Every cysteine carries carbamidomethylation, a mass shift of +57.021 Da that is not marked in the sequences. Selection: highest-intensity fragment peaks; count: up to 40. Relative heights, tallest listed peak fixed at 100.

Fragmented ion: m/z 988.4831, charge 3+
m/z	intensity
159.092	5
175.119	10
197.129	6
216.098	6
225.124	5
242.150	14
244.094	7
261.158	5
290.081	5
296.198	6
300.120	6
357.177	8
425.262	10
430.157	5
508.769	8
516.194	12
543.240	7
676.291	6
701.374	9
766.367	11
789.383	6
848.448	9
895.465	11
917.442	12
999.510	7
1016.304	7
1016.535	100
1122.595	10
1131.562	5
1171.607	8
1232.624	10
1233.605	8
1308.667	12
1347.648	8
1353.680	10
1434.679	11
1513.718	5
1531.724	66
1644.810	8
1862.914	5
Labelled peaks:
- y1, 175.119
- y3, 425.262
- y5, 701.374
- y6, 848.448
- y8, 1016.535
- y8^2, 508.769
- y9, 1131.562
- y10, 1232.624
- y11, 1347.648
- y12, 1434.679
- y13, 1531.724
- y13^2, 766.367
- y14, 1644.810
- b2, 242.150
- b3, 357.177
- b5, 543.240
- b8, 917.442
- y8-NH3, 999.510
- y13-H2O, 1513.718
- b2-NH3, 225.124
- int. QD-CO, 216.098
- int. QD, 244.094
- int. FL, 261.158
- int. PSD, 300.120
- int. QDAD, 430.157
- int. PSDTD, 516.194
First choice: LQDADVQFLASMLPSDTDPAFFEHLR [very strong]
Modified residues: none
Formula: C133H199N33O42S
Precursor mass error: +3.5 ppm
Intensity explained: 77%
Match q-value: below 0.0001
Neutral mass: 2962.427 Da

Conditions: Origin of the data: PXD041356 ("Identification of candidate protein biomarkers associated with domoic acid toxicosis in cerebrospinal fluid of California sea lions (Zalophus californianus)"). The sample originates from Zalophus californianus. Sample details: material: cerebrospinal fluid; setting: stranded animals in rehabilitation, collected post-mortem. Proteins were proteolysed with trypsin. For these measurements the instrument was Orbitrap Fusion Lumos.